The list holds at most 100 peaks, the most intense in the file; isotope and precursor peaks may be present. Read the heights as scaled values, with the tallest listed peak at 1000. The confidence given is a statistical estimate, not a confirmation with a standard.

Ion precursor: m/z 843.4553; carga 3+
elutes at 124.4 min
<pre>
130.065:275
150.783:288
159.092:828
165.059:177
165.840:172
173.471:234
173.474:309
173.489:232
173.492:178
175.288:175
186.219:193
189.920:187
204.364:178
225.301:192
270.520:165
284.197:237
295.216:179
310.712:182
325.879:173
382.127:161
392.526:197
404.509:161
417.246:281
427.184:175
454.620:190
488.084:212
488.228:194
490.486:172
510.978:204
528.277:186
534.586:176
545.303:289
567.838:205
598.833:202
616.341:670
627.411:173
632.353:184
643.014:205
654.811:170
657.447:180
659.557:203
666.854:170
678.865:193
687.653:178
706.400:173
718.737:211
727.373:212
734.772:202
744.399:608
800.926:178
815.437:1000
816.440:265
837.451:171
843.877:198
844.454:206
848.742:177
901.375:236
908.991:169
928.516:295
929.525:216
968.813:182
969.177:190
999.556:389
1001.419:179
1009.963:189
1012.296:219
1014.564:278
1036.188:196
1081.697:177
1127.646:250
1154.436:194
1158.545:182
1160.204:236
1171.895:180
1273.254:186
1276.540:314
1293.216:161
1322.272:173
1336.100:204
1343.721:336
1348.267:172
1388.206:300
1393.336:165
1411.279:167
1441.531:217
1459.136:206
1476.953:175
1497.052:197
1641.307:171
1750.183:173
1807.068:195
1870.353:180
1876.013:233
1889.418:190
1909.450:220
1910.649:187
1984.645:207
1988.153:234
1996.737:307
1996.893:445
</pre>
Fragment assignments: imm. W at 159.09, b3+ at 284.20, y4+ at 417.25, y5-NH3+ at 528.28, y5+ at 545.30, y6+ at 616.34, y7-NH3+ at 727.37, y7+ at 744.40, y8+ at 815.44, y8+ M+1 at 816.44, p-H2O+++ at 837.45, y9+ at 928.52, y9+ M+1 at 929.53, y10+ at 999.56, b11+ at 1014.56, b12+ at 1127.65, b14+ at 1343.72
Peptide: LGLPTGYGAALLSEWALAQAQQAAK (high)
Mods: none
Chemical formula: C115H182N30O34
Calculated monoisotopic mass: 2527.3435 Da
Precursor mass error: +0.2 ppm
Matched intensity: 28%
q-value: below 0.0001
Source protein: Cytosol aminopeptidase domain-containing protein (CHLRE_01g007700v5, A0A2K3E592)
Species: Chlamydomonas reinhardtii
Residues whose order the peaks leave open: L1-L3, P4-L11, S13-E14, Q22-K25

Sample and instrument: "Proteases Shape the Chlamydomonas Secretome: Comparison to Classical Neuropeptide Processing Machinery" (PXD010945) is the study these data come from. Organism(s): Chlamydomonas reinhardtii. Proteins were digested with trypsin. Run on Orbitrap Fusion.